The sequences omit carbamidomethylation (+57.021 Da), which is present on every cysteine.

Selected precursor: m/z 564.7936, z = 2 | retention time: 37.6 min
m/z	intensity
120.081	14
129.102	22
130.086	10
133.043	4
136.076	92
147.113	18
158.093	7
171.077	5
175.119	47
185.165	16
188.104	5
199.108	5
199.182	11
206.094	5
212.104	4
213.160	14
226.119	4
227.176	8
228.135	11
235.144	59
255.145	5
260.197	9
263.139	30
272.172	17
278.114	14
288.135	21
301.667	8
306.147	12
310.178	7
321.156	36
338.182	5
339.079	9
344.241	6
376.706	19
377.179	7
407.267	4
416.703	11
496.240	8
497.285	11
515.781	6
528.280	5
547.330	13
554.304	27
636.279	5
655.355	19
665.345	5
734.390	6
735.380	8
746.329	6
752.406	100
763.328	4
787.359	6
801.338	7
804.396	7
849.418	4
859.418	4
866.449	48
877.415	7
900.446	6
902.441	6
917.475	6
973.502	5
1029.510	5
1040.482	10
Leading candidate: VYNPTGPQPR
Confidence: 0.99
Not ruled out: none found
Modifications: none
Molecular formula: C50H77N15O15
Monoisotopic mass: 1127.5724 Da
Precursor mass error: +0.3 ppm
Matched intensity: 58%
Bonds covered: 8 of 9
Explained peaks: immonium Y (136.076) | y_1-NH3 (158.093) | y_1 (175.119) | int. PT (199.108) | int. NP (212.104) | int. PQ (226.119) | a_2 (235.144) | y_2-NH3 (255.145) | b_2 (263.139) | y_2 (272.172) | int. YN (278.114) | y_7++ (376.706) | b_3 (377.179) | y_4 (497.285) | y_5 (554.304) | y_6 (655.355) | y_7-H2O (734.390) | y_7-NH3 (735.380) | y_7 (752.406) | y_8-NH3 (849.418) | y_8 (866.449) | y_9 (1029.510)

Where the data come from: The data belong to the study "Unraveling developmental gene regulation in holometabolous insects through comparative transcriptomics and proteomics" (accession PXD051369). Derived from Bombyx mori. Sample details: material: whole animal; time: egg, freshly laid (white); stage: egg. The enzyme used for digestion was trypsin. Tandem mass spectra were obtained on Orbitrap Exploris 480 by means of HCD fragmentation.